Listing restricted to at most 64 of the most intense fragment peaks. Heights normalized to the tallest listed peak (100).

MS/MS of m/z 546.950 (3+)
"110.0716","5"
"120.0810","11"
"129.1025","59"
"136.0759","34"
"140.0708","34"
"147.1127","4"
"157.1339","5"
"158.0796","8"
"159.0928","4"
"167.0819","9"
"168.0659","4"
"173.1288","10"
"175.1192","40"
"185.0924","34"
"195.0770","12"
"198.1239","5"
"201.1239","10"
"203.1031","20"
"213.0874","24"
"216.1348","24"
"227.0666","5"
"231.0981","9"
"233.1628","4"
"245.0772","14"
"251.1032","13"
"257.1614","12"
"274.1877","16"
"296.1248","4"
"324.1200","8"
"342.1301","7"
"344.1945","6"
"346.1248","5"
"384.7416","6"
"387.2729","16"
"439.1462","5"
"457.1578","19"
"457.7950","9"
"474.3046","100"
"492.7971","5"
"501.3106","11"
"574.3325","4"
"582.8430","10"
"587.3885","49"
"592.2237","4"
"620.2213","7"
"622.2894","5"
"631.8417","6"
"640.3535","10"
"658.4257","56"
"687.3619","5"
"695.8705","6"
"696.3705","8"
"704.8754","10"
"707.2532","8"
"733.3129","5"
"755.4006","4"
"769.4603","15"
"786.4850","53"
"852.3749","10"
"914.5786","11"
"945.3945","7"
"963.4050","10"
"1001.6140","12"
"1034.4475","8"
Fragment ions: {"y1": 175.1192, "y2": 274.1877, "y3": 387.2729, "y4": 474.3046, "y5": 587.3885, "y6": 658.4257, "y7": 786.4850, "y8": 914.5786, "y8^2": 457.7950, "y9": 1001.6140, "y9^2": 501.3106, "y10^2": 582.8430, "y11^2": 640.3535, "y12^2": 704.8754, "y13^2": 755.4006, "b2": 231.0981, "y2-NH3": 257.1614, "y7-NH3": 769.4603, "y7-H2O^2": 384.7416, "y9-NH3^2": 492.7971, "y10-NH3^2": 574.3325, "y11-NH3^2": 631.8417, "y12-H2O^2": 695.8705, "b2-H2O": 213.0874, "b3-H2O": 342.1301, "b4-H2O": 457.1578, "b5-H2O": 620.2213, "b6-H2O": 707.2532, "b8-H2O": 963.4050, "b9-H2O": 1034.4475, "a2": 203.1031, "internal-LS-CO": 173.1288, "internal-SK-H2O": 198.1239, "internal-LS": 201.1239, "internal-SK": 216.1348, "internal-ED-H2O": 227.0666, "internal-ED": 245.0772, "internal-YS": 251.1032, "internal-SKQ": 344.1945, "internal-TED": 346.1248, "imm(Y)": 136.0759, "y12-H2O^2 iso1": 696.3705}
Possible identities:
- ETEDYSKQALSLVR, 99%
Modified residues: none
Matched intensity: 74%
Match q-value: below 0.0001
Precursor neutral mass: 1637.828 Da

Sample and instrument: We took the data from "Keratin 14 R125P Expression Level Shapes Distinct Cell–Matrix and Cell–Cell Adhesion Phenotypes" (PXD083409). Sample organism: Homo sapiens. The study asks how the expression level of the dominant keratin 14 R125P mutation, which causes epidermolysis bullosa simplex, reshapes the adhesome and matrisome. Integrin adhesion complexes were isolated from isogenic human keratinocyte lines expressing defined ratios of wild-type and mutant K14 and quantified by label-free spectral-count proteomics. Cells grown 72 h, crosslinked with DTBP, lysed in RIPA, cell bodies washed off, adhesion complexes scraped, acetone-precipitated, in-gel trypsin digested; nanoLC-MS/MS (UltiMate 3000, Q Exactive HF, 60 min gradient), Mascot/Scaffold spectral counting. Sample details: material: integrin adhesion complexes from keratinocytes; time: 72 h culture; extract: DTBP-crosslinked integrin adhesion complex isolation, in-gel trypsin digestion. The sample was digested using trypsin. Which instrument? Q Exactive HF.